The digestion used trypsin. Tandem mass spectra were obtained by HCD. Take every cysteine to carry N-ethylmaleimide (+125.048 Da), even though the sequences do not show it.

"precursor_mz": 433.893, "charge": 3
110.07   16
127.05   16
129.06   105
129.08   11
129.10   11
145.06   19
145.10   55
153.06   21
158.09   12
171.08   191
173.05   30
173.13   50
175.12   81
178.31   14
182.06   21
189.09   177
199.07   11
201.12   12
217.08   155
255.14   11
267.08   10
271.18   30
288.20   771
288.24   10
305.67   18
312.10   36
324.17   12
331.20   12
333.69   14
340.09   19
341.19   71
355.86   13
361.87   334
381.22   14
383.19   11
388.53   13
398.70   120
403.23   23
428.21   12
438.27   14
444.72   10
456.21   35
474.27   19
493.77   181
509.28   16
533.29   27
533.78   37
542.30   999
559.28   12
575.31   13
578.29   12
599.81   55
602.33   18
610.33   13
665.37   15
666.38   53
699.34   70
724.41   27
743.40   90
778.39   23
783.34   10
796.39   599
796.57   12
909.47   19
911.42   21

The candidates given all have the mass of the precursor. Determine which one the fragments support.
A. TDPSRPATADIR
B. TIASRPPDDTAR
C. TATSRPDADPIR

Option A, TDPSRPATADIR.

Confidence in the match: high, 99%
What each peak is:
y1: 175.12
y2: 288.20
y3: 403.23
y4: 474.27
y5: 575.31
y7: 743.40
y9^2: 493.77
y10^2: 542.30
y10^3: 361.87
y11^2: 599.81
b2: 217.08
y1-NH3: 158.09
y2-NH3: 271.18
y10-H2O^2: 533.29
y10-NH3^2: 533.78
b2-H2O: 199.07
a2: 189.09
internal PSR: 341.19
internal PATAD: 456.21
internal PSRPA: 509.28
internal PSRPAT: 610.33